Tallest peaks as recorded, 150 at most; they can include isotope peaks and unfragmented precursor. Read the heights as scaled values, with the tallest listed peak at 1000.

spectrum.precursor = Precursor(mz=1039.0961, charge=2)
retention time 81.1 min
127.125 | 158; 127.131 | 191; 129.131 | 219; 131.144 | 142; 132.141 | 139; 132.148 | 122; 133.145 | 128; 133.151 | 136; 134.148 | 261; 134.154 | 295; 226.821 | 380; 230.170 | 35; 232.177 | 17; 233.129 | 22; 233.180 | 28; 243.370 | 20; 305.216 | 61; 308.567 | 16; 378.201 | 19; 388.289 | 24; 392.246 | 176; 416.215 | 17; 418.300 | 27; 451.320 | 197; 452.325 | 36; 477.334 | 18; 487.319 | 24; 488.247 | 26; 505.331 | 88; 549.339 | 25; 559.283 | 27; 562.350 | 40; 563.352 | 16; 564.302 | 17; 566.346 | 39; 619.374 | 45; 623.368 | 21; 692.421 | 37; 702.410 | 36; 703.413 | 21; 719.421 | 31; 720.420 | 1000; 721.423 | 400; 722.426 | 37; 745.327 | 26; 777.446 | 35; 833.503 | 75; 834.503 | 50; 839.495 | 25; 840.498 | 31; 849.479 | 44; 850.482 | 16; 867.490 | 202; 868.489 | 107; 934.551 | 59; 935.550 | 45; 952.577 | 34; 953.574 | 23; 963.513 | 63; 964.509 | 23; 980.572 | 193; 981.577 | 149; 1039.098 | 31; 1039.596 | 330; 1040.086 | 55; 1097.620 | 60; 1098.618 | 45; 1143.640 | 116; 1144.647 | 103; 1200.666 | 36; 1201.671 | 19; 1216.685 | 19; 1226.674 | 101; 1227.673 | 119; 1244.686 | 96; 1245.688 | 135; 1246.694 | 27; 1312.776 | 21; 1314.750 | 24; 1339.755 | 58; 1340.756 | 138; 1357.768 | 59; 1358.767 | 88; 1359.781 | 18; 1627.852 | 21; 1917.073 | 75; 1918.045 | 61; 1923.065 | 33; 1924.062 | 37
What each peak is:
127.125: reporter ion
127.131: reporter ion
129.131: reporter ion
131.144: reporter ion
132.141: reporter ion
132.148: reporter ion
133.145: reporter ion
133.151: reporter ion
134.148: reporter ion
134.154: reporter ion
305.216: tag ion
378.201: internal IYT
392.246: b1
451.320: y1
452.325: y1 M+1
477.334: a2
487.319: b2-H2O
505.331: b2
562.350: b3
563.352: b3 M+1
566.346: y2
619.374: b4
623.368: y3
692.421: a5
702.410: b5-H2O
703.413: b5-H2O M+1
720.420: b5
721.423: b5 M+1
722.426: b5 M+2
833.503: y5
834.503: y5 M+1
839.495: a6
849.479: b6-H2O
850.482: b6-H2O M+1
867.490: b6
868.489: b6 M+1
934.551: y6
935.550: y6 M+1
952.577: a7
953.574: a7 M+1
980.572: b7
981.577: b7 M+1
1039.098: precursor++
1097.620: y7
1098.618: y7 M+1
1143.640: b8
1144.647: b8 M+1
1216.685: a9
1226.674: b9-H2O
1227.673: b9-H2O M+1
1244.686: b9
1245.688: b9 M+1
1246.694: b9 M+2
1339.755: b10-H2O
1357.768: b10
1358.767: b10 M+1
1359.781: b10 M+2
Proposed sequence: [+304.2071]-SIGGTFIYTIPGDK[+304.2071] (prob. 50%); or [+304.2071]-SIGGTFIYTLPGDK[+304.2071] (prob. 50%)
Neutral mass: 2076.178 Da

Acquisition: Source species: Bdellovibrio bacteriovorus HD100. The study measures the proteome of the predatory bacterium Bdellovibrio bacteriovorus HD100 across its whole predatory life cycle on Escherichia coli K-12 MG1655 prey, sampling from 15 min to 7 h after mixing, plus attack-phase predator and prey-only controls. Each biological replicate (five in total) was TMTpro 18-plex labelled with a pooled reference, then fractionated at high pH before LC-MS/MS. Conditions of this sample: strain: HD100 and K-12 MG1655; material: cell pellet; genotype: wild type; medium: Ca/HEPES buffer. The protein sample was treated with trypsin for digestion. Instrument for these spectra: Orbitrap Fusion Lumos.